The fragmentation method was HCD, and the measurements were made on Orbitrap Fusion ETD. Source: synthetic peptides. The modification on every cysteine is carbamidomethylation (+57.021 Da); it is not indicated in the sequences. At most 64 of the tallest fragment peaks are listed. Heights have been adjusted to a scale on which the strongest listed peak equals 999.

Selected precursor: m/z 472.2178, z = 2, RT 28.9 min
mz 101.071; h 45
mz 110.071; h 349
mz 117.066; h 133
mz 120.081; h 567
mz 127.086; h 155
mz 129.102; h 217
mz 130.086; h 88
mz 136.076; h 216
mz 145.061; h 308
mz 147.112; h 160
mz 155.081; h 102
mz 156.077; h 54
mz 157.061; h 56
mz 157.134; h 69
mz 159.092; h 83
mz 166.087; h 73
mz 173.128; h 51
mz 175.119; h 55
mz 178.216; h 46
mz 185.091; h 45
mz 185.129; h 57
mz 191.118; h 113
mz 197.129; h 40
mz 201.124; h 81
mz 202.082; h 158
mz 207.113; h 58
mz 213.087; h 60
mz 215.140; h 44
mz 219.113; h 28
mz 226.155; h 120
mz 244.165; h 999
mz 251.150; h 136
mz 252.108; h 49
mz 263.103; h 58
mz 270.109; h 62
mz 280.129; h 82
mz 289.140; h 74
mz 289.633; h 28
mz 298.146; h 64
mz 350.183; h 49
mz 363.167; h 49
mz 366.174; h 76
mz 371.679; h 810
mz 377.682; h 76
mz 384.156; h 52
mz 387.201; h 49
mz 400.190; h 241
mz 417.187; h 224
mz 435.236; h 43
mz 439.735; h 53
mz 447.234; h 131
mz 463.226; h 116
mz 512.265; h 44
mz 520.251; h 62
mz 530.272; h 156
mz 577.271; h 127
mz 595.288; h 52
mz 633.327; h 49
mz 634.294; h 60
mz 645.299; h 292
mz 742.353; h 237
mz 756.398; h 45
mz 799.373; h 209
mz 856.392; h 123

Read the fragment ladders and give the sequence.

A precursor at m/z 472.2178 with charge 2+ means a neutral mass of 942.421 Da.

y fragments, read from the C-terminus, starting with one water and one proton (19.018):
y1 166.087: +147.069 = F
y2 280.129: +114.042 = N
y3 417.187: +137.058 = H
y4 530.272: +113.085 = L/I
y5 645.299: +115.027 = D
y6 742.353: +97.054 = P
y7 799.373: +57.020 = G
y8 856.392: +57.019 = G
What remains between the final y ion and the whole peptide (MH+)? 87.04 = S

b series, N-terminal residue first, counted from a proton (1.007):
b2 145.061: +144.054 = a gap that may be G + S (this step gives no order)
b3 202.082: +57.021 = G

The peptide that matches is SGGPDLHNF, with a calculated mass of 942.420 Da. The mass differences alone cannot distinguish L from I.

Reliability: secure, 99%
Ion assignments: 110.071 -> imm(H), 117.066 -> a(2), 120.081 -> imm(F), 127.086 -> int GP-CO, 145.061 -> b(2), 155.081 -> int GP, 166.087 -> y(1), 185.091 -> int PD-CO, 202.082 -> b(3), 213.087 -> int PD, 251.150 -> int LH, 252.108 -> int HN, 263.103 -> y(2)-NH3, 270.109 -> int GPD, 280.129 -> y(2), 363.167 -> y(6)-NH3²⁺, 366.174 -> int DLH, 371.679 -> y(6)²⁺, 400.190 -> y(7)²⁺, 417.187 -> y(3), 463.226 -> int PDLH, 512.265 -> y(4)-H2O, 530.272 -> y(4), 577.271 -> int PDLHN, 645.299 -> y(5), 742.353 -> y(6), 799.373 -> y(7), 856.392 -> y(8)